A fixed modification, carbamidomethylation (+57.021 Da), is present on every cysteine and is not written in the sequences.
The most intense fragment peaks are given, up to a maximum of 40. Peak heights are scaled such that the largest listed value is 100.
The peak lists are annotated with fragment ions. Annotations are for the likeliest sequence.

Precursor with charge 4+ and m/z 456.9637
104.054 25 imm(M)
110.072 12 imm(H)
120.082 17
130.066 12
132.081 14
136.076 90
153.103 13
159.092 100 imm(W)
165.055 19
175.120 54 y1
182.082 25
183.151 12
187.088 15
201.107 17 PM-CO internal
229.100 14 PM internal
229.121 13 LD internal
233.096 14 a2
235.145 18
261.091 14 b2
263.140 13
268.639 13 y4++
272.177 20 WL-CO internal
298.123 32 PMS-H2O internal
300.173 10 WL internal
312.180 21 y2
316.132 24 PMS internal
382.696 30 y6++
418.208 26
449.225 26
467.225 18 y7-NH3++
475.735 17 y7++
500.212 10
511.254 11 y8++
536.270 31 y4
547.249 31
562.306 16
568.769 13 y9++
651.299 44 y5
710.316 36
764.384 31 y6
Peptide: MEPMSLDAWLDSHHR - very strong, 99%
Calculated mass: 1823.8083 Da | Bonds covered: 9 of 14 | Species: Homo sapiens | Order taken from the database: M1-E2, P3-L6, S12-H13

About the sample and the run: Organism: Homo sapiens. Sample conditions: method: Q Exactive, LC-MS/MS. These are HCD spectra.